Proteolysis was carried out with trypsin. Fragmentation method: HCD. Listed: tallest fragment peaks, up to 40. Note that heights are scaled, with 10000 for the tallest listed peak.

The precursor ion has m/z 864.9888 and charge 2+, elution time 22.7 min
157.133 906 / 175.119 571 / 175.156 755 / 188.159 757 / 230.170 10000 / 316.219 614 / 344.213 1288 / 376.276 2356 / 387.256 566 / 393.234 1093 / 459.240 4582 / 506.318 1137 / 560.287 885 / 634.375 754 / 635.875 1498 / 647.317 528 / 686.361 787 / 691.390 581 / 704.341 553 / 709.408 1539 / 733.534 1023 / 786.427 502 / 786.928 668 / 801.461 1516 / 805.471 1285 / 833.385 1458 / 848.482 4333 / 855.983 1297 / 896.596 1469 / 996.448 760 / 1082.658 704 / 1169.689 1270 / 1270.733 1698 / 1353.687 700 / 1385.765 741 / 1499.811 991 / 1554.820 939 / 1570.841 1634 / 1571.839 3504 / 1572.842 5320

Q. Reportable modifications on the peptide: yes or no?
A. Yes. The peptide carries the following: a TMT 6/10/11-plex tag on the N-terminus, a TMT 6/10/11-plex tag on K8 and a TMT 6/10/11-plex tag on K9.

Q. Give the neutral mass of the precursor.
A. It is 1727.963 Da, since (m/z − 1.00728) × 2 gives that value.

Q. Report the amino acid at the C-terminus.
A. Lysine, written K.

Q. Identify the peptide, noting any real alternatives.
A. (+229.16)-NDTSGEYK(+229.16)K(+229.16) (prob. 99%)

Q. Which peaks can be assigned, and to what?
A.
230.170	intact tag
316.219	a1
344.213	b1
376.276	y1
459.240	b2
560.287	b3
635.875	y7(2+)
647.317	b4
704.341	b5
733.534	y2
833.385	b6
855.983	p-H2O(2+)
896.596	y3
996.448	b7
1082.658	y5
1169.689	y6
1270.733	y7
1385.765	y8

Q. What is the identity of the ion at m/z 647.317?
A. The peak at m/z 647.317 is the ion b4, which here means the first 4 residues (NDTS), charge 1+.

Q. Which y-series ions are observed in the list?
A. y1, y2, y3, y5, y6, y7 and y8.